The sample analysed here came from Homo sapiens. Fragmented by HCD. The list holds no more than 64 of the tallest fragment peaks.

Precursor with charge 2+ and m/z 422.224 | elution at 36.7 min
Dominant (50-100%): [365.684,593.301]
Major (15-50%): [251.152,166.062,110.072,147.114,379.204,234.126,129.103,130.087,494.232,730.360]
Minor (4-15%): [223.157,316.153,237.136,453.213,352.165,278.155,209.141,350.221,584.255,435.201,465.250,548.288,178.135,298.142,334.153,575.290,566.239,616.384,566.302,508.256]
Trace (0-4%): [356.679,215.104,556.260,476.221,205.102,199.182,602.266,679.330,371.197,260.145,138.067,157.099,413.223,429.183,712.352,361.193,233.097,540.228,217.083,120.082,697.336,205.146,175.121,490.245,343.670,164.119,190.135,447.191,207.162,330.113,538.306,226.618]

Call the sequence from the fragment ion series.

With a charge of 2+, the precursor at m/z 422.224 amounts to 842.433 Da as a neutral molecule.

y series from the C-terminal end, starting value H2O + H+ (19.018):
y1 147.114: +128.096 = K
y2 278.155: +131.041 = M
y3 379.204: +101.049 = T
y4 494.232: +115.028 = D
y5 593.301: +99.069 = V
y6 730.360: +137.059 = H
From the final y ion to the full peptide (MH+): 113.08 = L/I

Reading the b ions from the N-terminus, with a proton (1.007) as the start:
b2 251.152: +250.145 = a gap, perhaps H + L/I
b3 350.221: +99.069 = V
b4 465.250: +115.029 = D
b5 566.302: +101.052 = T
b6 697.336: +131.034 = M
Last b ion to MH+ minus water: 128.09 = K

It matches IHVDTMK, which is 842.432 Da by calculation. The steps do not tell L from I, so the letters chosen there are not shown by the ladders.

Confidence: secure, 99%
Matched peaks: 147.114 = y1, 278.155 = y2, 379.204 = y3, 494.232 = y4, 593.301 = y5, 730.360 = y6, 365.684 = y6^2+, 251.152 = b2, 350.221 = b3, 465.250 = b4, 566.302 = b5, 697.336 = b6, 129.103 = y1-H2O, 130.087 = y1-NH3, 260.145 = y2-H2O, 361.193 = y3-H2O, 476.221 = y4-H2O, 575.290 = y5-H2O, 712.352 = y6-H2O, 356.679 = y6-H2O^2+, 548.288 = b5-H2O, 679.330 = b6-H2O, 223.157 = a2, 538.306 = a5, 413.223 = prec-H2O^2+, 205.102 = int TM-CO, 209.141 = int HV-CO, 215.104 = int VD, 217.083 = int DT, 233.097 = int TM, 237.136 = int HV, 298.142 = int VDT-H2O, 316.153 = int VDT, 352.165 = int HVD, 447.191 = int VDTM, 453.213 = int HVDT, 110.072 = imm. H